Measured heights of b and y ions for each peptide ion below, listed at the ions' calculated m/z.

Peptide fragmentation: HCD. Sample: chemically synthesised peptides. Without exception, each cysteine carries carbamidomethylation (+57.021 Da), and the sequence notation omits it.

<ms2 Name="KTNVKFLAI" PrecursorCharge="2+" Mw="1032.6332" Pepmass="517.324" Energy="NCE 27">
<MZ>132.102 203.139 230.150 316.223 344.193 359.716 416.258 443.261 451.777 463.292 571.356 591.386 690.455 718.425 804.498 831.509 902.546 905.545</MZ>
<y>49 100 14 7 6 4 41 80 90 4 32 32 13 23 44 65 41 63</y>
<label>"y1" "y2" "b2" "y3" "b3" "b6^2+" "b7^2+" "b4" "b8^2+" "y4" "b5" "y5" "y6" "b6" "y7" "b7" "b8" "y8"</label>
</ms2>

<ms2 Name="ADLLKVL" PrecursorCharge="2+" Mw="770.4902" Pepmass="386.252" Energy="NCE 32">
<MZ>132.102 187.071 231.170 293.220 300.155 359.265 413.239 472.349 585.433 640.403 700.460</MZ>
<y>35 68 24 6 34 100 7 58 14 7 9</y>
<label>"y1" "b2" "y2" "y5^2+" "b3" "y3" "b4" "y4" "y5" "b6" "y6"</label>
</ms2>

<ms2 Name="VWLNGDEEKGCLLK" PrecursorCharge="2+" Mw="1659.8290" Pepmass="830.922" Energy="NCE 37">
<MZ>147.113 260.197 286.155 373.281 399.239 533.312 574.784 590.333 631.806 688.348 718.428 847.471 976.513 1071.510 1091.540 1128.532 1148.562 1262.604 1375.689</MZ>
<y>23 21 100 6 3 11 5 40 7 2 20 8 10 3 7 2 19 23 13</y>
<label>"y1" "y2" "b2" "y3" "b3" "y4" "y10^2+" "y5" "y11^2+" "y12^2+" "y6" "y7" "y8" "b9" "y9" "b10" "y10" "y11" "y12"</label>
</ms2>

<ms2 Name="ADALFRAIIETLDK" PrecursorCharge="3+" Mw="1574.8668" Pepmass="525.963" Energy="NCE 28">
<MZ>147.113 187.071 258.108 262.140 337.685 359.703 371.193 373.203 375.224 416.245 429.745 476.271 529.814 603.348 605.314 659.890 674.362 695.409 718.398 745.399 752.922 831.482 858.483 902.519</MZ>
<y>3 26 14 4 2 3 2 2 2 3 2 6 5 57 11 38 1 100 15 7 37 1 4 1</y>
<label>"y1" "b2" "b3" "y2" "b6^2+" "y6^2+" "b4" "b7^2+" "y3" "y7^2+" "b8^2+" "y4" "y9^2+" "y10^2+" "y5" "y11^2+" "b6" "y12^2+" "y6" "b7" "y13^2+" "y7" "b8" "y8"</label>
</ms2>

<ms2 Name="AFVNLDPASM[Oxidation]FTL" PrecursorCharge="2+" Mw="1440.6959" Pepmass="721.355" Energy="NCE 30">
<MZ>132.102 219.113 233.150 318.181 380.218 432.224 527.253 545.308 614.285 660.335 782.375 828.425 915.457 1062.492 1209.561</MZ>
<y>19 100 60 31 9 25 5 30 5 28 58 15 6 16 6</y>
<label>"y1" "b2" "y2" "b3" "y3" "b4" "y4" "b5" "y5" "b6" "y7" "b8" "b9" "b10" "b11"</label>
</ms2>

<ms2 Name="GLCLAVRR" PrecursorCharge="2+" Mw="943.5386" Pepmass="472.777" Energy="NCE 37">
<MZ>171.113 175.119 251.166 307.708 331.143 387.724 430.288 501.326 515.265 614.410 774.440</MZ>
<y>14 100 2 7 27 24 4 11 5 5 10</y>
<label>"b2" "y1" "y4^2+" "y5^2+" "b3" "y6^2+" "y3" "y4" "b5" "y5" "y6"</label>
</ms2>

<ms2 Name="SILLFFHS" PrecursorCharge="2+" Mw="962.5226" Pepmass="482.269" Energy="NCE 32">
<MZ>106.050 201.123 243.109 314.207 390.177 537.246 650.330 763.414</MZ>
<y>6 36 100 12 39 48 50 27</y>
<label>"y1" "b2" "y2" "b3" "y3" "y4" "y5" "y6"</label>
</ms2>

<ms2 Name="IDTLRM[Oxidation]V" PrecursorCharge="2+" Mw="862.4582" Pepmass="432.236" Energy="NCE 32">
<MZ>118.086 229.118 265.122 300.179 318.181 330.166 421.223 534.307 599.351 635.354 746.387 750.381</MZ>
<y>6 43 6 1 2 5 22 25 5 100 4 88</y>
<label>"y1" "b2" "y2" "b5^2+" "y5^2+" "b3" "y3" "y4" "b5" "y5" "b6" "y6"</label>
</ms2>

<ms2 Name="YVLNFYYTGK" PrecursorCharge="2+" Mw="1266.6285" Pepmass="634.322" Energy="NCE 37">
<MZ>147.113 204.134 263.139 305.182 468.245 490.266 631.309 637.334 778.377 892.420 1005.504 1104.572</MZ>
<y>14 47 90 100 82 2 38 2 26 25 31 3</y>
<label>"y1" "y2" "b2" "y3" "y4" "b4" "y5" "b5" "y6" "y7" "y8" "y9"</label>
</ms2>

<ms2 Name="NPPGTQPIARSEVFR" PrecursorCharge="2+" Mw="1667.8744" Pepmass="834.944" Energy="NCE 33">
<MZ>175.119 212.103 309.156 322.187 366.177 421.256 595.283 601.836 637.330 729.397 747.889 777.923 805.420 1074.605 1248.633 1360.733 1457.786 1494.770</MZ>
<y>57 9 10 9 6 33 7 7 6 59 17 100 12 6 18 6 20 23</y>
<label>"y1" "b2" "b3" "y2" "b4" "y3" "b6" "y10^2+" "y5" "y13^2+" "b14^2+" "y14^2+" "b8" "y9" "b12" "y12" "y13" "b14"</label>
</ms2>

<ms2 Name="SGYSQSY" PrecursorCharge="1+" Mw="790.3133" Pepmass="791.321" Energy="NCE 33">
<MZ>145.061 182.081 269.113 308.124 395.156 397.172 484.204 523.215 610.247</MZ>
<y>7 45 34 100 46 13 5 15 12</y>
<label>"b2" "y1" "y2" "b3" "b4" "y3" "y4" "b5" "b6"</label>
</ms2>

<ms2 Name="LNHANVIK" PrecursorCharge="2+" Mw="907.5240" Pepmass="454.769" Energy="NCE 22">
<MZ>147.113 228.134 260.197 325.174 341.206 359.265 365.193 398.227 436.230 473.308 544.345 550.273 649.342 681.404 762.426 795.447</MZ>
<y>32 29 9 2 100 2 18 63 4 7 32 3 35 60 29 6</y>
<label>"y1" "b2" "y2" "b6^2+" "y6^2+" "y3" "b3" "y7^2+" "b4" "y4" "y5" "b5" "b6" "y6" "b7" "y7"</label>
</ms2>

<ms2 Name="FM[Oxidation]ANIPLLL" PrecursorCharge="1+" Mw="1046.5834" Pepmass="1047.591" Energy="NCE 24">
<MZ>455.323 480.191 568.407 593.275 690.328 753.487 803.412 916.496</MZ>
<y>75 10 8 100 8 12 28 70</y>
<label>"y4" "b4" "y5" "b5" "b6" "y7" "b7" "b8"</label>
</ms2>

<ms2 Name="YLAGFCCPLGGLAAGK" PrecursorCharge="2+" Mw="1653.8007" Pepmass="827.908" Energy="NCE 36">
<MZ>147.113 204.134 275.171 277.155 346.208 348.192 392.240 405.213 459.293 472.255 516.314 552.282 573.336 686.420 783.472 943.503 1103.534 1250.602 1307.624 1378.661</MZ>
<y>8 33 34 60 33 7 2 5 10 1 20 3 55 10 100 36 23 6 10 10</y>
<label>"y1" "y2" "y3" "b2" "y4" "b3" "y9^2+" "b4" "y5" "y10^2+" "y6" "b5" "y7" "y8" "y9" "y10" "y11" "y12" "y13" "y14"</label>
</ms2>